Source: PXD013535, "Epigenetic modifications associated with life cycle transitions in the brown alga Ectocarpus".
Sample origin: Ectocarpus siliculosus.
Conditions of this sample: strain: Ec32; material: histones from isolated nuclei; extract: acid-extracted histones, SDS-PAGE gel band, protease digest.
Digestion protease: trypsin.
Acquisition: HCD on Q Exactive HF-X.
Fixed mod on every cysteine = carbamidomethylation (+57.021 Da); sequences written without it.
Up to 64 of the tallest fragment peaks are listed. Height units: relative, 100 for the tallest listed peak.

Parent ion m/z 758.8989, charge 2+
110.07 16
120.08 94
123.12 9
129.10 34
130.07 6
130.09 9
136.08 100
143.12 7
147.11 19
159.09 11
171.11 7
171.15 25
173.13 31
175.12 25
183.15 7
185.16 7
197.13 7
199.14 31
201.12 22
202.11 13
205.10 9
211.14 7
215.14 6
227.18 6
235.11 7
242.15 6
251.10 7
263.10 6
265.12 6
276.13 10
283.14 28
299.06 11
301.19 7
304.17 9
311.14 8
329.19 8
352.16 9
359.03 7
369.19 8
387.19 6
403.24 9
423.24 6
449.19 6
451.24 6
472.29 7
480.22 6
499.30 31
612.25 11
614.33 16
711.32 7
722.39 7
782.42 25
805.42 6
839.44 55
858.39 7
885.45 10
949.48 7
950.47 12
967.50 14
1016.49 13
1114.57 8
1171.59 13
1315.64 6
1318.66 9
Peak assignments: y1 +R at 175.12, y3 +GP at 329.19, y5 +GL at 499.30, y6 +D at 614.33, y8 +PA at 782.42, y9 +G at 839.44, y10 +Q at 967.50, y11 +F at 1114.57, y12 +G at 1171.59, y13 +F at 1318.66, b2 +VV at 199.14, b4 +FG at 403.24, y10-H2O at 949.48, y10-NH3 at 950.47, a2 at 171.15, GL-CO internal at 143.12, GL internal at 171.11, FG internal at 205.10, FQ internal at 276.13, VFG internal at 304.17, FGF internal at 352.16, VFGF internal at 451.24, FGFQ internal at 480.22, imm F at 120.08
Suggested sequence: VVFGFQGPADGLGPR - 0.99
PTMs: none; Calculated mass: 1515.7834 Da; Mass error: -0.1 ppm; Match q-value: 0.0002; Source protein: Plastid lipid-associated protein/fibrillin conserved domain-containing protein (Esi_0033_0059, D7FXJ9); Taxon: Ectocarpus siliculosus; Precursor neutral mass: 1515.783 Da